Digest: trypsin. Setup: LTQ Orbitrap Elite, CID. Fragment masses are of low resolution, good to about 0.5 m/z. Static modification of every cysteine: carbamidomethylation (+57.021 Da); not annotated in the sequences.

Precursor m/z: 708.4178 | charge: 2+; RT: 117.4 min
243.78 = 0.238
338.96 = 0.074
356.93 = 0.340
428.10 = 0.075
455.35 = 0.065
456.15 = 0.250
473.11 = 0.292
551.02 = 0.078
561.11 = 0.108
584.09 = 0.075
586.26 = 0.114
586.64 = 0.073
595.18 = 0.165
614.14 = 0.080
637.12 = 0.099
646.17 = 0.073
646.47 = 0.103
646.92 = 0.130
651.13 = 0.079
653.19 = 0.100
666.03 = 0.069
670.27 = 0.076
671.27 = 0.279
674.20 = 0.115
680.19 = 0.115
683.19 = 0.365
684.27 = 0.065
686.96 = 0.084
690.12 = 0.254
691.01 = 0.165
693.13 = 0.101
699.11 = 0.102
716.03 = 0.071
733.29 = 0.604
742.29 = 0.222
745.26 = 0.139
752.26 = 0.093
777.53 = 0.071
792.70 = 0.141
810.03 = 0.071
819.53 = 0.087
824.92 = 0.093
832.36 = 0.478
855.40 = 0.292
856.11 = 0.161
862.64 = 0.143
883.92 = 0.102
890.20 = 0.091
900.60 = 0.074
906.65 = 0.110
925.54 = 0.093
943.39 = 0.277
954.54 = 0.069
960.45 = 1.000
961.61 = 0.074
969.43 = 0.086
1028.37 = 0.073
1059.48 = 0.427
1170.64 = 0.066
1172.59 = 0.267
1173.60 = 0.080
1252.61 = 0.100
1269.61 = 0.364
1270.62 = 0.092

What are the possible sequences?
DQLVQVFLNLVK - 99%

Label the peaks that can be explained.
338.96  b3-18
356.93  b3
428.10  a4
456.15  b4 or y4-17
473.11  y4
584.09  b5
586.26  y5
586.64  y10^2+
683.19  b6
684.27  b6 iso1
699.11  precursor-18^2+
733.29  y6
832.36  y7
943.39  b8
960.45  y8
961.61  y8 iso1
1059.48  y9
1170.64  b10
1172.59  y10
1173.60  y10 iso1
1252.61  b11-17
1269.61  b11
1270.62  b11 iso1

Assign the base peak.
The signal at m/z 960.45 corresponds to y8, namely the last 8 residues (QVFLNLVK), charge 1+.

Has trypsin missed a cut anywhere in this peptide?
Zero missed sites.

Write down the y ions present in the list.
y4, y5, y6, y7, y8, y9 and y10.

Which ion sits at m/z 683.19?
The ion at m/z 683.19 is b6, corresponding to the first 6 residues (DQLVQV), charge 1+.